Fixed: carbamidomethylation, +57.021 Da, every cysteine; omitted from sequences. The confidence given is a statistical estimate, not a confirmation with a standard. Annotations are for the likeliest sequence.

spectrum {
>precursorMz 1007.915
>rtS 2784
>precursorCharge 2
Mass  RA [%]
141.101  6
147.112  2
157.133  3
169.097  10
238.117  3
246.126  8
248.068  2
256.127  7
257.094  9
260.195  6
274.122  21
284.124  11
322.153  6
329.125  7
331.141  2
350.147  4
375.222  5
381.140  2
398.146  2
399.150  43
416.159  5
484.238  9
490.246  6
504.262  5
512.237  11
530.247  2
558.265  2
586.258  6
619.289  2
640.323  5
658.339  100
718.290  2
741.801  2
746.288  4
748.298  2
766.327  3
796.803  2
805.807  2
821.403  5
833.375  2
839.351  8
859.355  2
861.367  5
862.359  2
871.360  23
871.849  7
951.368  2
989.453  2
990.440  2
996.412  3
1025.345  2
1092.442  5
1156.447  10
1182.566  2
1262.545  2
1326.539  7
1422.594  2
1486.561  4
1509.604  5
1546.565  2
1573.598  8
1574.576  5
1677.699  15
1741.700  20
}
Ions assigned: 504.262 [y4], 619.289 [y5], 766.327 [y6], 996.412 [y8], 1156.447 [y9], 1326.539 [y11], 1486.561 [y12], 1573.598 [y13], 1741.700 [y15], 871.360 [y15^2+], 951.368 [y16^2+], 274.122 [b2], 746.288 [b7], 1092.442 [y9-64], 1262.545 [y11-64], 1509.604 [y13-64], 1677.699 [y15-64], 839.351 [y15-64^2+], 862.359 [y15-18^2+], 246.126 [a2], 238.117 [int. PAS-18], 256.127 [int. PAS], 329.125 [int. CPA], 331.141 [int. CGI], 416.159 [int. CPAS], 586.258 [int. PASCGI]
Candidate sequences: {"ICPASCGICTEM[Oxidation]DKDEL": "99%"}
Modified residues: oxidation on M12
Formula: C79H131N21O32S4
Observed mass: 2013.815 Da

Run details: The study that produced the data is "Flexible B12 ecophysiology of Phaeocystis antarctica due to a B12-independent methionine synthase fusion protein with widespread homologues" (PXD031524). The sample was obtained from Phaeocystis antarctica. Digestion protease: trypsin. The instrument was Q Exactive.